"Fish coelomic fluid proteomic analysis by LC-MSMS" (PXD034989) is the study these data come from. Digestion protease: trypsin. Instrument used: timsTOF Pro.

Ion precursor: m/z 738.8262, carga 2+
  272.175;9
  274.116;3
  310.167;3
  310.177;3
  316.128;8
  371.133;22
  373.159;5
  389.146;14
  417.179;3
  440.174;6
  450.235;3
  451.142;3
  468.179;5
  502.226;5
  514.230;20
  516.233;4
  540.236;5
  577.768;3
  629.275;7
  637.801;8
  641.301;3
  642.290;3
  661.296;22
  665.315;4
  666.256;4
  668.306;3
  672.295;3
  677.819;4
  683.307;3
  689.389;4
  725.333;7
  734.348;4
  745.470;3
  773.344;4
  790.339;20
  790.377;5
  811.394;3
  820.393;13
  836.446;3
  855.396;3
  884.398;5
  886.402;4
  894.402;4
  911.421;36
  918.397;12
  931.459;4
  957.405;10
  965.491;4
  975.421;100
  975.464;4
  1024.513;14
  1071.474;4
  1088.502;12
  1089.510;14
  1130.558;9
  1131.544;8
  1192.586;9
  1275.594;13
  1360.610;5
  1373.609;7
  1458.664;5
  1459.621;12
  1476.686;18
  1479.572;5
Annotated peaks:
m/z 310.18: y2+ +YK
m/z 514.23: y4+ +GM(+15.99)
m/z 661.30: y5+ +F
m/z 790.34: y6+ +E
m/z 918.40: y7+ +Q
m/z 975.42: y8+ +G
m/z 1088.50: y9+ +I
m/z 637.80: y10++ +W
m/z 389.15: b3+ +DSW
m/z 502.23: b4+ +I
m/z 450.24: y4-CH4SO+
m/z 911.42: y8-CH4SO+
m/z 957.41: y8-H2O+
m/z 1071.47: y9-NH3+
m/z 629.28: y10-NH3++
m/z 371.13: b3-H2O+
m/z 274.12: internal-SW
m/z 1089.51: y9+ iso1
Matches:
#1 DSWIGQEFGM(+15.99)YK: confident
Explained intensity: 54%
Backbone bonds with an ion: 8 of 11
Order not shown by the fragments: D1-S2, G9-M10, Y11-K12